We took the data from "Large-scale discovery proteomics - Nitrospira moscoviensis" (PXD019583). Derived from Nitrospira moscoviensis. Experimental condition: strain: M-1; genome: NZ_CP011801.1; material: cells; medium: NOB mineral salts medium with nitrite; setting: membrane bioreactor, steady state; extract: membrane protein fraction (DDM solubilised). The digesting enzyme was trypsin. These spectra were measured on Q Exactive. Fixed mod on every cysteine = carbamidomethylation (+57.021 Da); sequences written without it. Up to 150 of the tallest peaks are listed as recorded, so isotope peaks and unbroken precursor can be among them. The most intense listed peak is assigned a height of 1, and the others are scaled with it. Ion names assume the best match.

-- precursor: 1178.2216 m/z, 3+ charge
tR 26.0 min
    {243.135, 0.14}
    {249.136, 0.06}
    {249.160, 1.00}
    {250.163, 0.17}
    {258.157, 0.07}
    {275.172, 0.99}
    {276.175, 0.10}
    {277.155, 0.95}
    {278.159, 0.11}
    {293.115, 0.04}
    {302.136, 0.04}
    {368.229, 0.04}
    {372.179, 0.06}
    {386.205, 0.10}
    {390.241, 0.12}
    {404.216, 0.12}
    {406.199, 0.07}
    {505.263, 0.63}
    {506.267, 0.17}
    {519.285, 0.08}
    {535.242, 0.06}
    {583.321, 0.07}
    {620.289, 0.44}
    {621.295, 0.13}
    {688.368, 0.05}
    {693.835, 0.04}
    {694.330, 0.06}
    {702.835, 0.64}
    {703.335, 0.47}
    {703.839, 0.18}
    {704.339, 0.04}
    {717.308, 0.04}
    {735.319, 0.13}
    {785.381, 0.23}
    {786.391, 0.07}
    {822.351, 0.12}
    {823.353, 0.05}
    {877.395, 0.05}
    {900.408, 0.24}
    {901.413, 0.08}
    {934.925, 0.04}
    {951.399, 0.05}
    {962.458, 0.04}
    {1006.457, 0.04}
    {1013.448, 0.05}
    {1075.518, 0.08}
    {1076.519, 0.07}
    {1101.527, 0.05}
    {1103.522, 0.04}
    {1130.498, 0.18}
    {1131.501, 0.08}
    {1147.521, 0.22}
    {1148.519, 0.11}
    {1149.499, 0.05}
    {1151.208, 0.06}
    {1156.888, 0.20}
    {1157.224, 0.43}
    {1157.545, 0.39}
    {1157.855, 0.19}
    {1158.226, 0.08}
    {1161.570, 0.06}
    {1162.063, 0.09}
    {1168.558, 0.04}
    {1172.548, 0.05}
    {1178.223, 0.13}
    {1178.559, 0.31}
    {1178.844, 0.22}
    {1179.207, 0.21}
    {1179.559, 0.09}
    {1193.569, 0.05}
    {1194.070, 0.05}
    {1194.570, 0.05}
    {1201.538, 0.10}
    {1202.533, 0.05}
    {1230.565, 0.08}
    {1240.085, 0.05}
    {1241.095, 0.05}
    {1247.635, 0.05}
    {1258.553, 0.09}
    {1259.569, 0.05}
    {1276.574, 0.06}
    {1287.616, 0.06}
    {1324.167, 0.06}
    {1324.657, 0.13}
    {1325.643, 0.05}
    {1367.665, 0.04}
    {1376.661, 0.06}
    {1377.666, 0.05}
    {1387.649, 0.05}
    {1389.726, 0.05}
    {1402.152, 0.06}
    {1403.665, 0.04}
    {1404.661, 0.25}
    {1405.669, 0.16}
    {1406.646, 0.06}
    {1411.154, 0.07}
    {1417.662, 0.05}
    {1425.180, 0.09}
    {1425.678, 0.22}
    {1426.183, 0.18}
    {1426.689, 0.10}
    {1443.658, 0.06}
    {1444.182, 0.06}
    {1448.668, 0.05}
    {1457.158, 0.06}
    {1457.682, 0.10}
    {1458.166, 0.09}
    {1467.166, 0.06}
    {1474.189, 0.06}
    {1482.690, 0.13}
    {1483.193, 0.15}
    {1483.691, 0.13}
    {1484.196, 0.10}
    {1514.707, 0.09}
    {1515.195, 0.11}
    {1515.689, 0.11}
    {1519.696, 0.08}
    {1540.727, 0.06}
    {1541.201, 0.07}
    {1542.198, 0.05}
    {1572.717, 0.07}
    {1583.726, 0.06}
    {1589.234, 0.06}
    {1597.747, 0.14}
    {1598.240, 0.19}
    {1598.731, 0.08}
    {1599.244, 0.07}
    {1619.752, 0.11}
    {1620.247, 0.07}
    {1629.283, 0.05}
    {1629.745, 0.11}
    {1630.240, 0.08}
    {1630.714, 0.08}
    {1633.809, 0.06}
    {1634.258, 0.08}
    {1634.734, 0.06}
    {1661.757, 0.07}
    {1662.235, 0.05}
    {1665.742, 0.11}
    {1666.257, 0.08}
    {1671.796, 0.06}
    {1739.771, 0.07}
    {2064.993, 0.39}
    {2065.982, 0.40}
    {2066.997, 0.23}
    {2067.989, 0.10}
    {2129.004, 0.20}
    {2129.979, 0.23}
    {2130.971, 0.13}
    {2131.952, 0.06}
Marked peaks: y3+ = 275.172, y4+ = 404.216, y5+ = 505.263, y6+ = 620.289, y7+ = 735.319, y8+ = 822.351, y9+ = 951.399, y11+ = 1147.521, y13+ = 1404.661, y13++ = 702.835, y14+ = 1519.696, y16++ = 877.395, y20++ = 1013.448, b2+ = 277.155, b3+ = 390.241, b4+ = 519.285, b11+ = 1247.635, b20+ = 2129.004, b22++ = 1193.569, b27++ = 1457.158, b28++ = 1514.707, b30++ = 1629.745, y4-H2O+ = 386.205, y6-NH3++ = 302.136, y7-H2O+ = 717.308, y11-NH3+ = 1130.498, y13-NH3+ = 1387.649, y13-H2O++ = 693.835, y13-NH3++ = 694.330, y15-H2O+ = 1572.717, y31-H2O++ = 1619.752, b12-H2O+ = 1376.661, b20-CH4SO+ = 2064.993, b27-NH3++ = 1448.668, a2+ = 249.160, precursor-CH4SO+++ = 1156.888, precursor-NH3+++ = 1172.548, precursor+++ = 1178.223, int IE = 243.135, int RT = 258.157, int IEE = 372.179, a2+ M+1 = 250.163, y3+ M+1 = 276.175, b2+ M+1 = 278.159, y5+ M+1 = 506.267, y6+ M+1 = 621.295, y13++ M+1 = 703.335, y13++ M+2 = 703.839, y13++ M+3 = 704.339, y8+ M+1 = 823.353, y11-NH3+ M+1 = 1131.501, y11+ M+1 = 1148.519, precursor-CH4SO+++ M+1 = 1157.224, precursor+++ M+1 = 1178.559, b22++ M+1 = 1194.070, b22++ M+2 = 1194.570, b12-H2O+ M+1 = 1377.666, y13+ M+1 = 1405.669, y31-H2O++ M+1 = 1620.247, b30++ M+1 = 1630.240, b20-CH4SO+ M+1 = 2065.982, b20-CH4SO+ M+2 = 2066.997, b20-CH4SO+ M+3 = 2067.989
Best match: YLIEEGGIDRTM[Oxidation]ISAGGYADTRPVESN[Deamidated]DTEAGK (firm, 98%)
Molecular formula: C148H234N40O58S; Error: +3.3 ppm; Share of listed intensity explained: 60%; Protein: OmpA-like domain-containing protein (NITMOv2_2507, A0A0K2GD97); Species: Nitrospira moscoviensis; Measured neutral mass: 3531.643 Da; Residues whose order the peaks leave open: Y1-L2, E5-T11, M12-I13, S14-G17, Y18-A19, T21-R22, P23-V24, A31-K33